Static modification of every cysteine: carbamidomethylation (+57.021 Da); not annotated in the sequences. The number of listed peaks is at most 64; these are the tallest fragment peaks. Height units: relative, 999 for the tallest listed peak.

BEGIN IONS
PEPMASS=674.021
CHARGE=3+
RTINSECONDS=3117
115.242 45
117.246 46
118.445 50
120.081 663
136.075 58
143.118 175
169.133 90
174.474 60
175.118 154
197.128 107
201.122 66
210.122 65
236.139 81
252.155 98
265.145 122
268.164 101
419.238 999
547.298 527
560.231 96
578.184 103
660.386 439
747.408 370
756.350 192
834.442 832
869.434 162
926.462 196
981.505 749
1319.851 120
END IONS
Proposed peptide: GLPVSQSQEIFSSLQPFR
Match confidence: very high
Modifications: none; Calculated monoisotopic mass: 2019.0425 Da; Intensity explained: 82%; Backbone bonds with an ion: 9 of 17; Source protein: Protein PRRC2B (PRRC2B, Q5JSZ5); Residues: 1978-1995; Order not fixed by the main ion series: G1-P3, V4-E9, P16-F17
Annotated peaks: 120.081 = immonium F, 143.118 = a(2), 169.133 = internal PV-CO, 175.118 = y(1), 197.128 = internal PV, 201.122 = internal SL, 210.122 = y(3)²⁺, 268.164 = b(3), 419.238 = y(3), 547.298 = y(4), 660.386 = y(5), 747.408 = y(6), 834.442 = y(7), 926.462 = b(9), 981.505 = y(8)

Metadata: The sample was obtained from Homo sapiens. Dissociation method: HCD.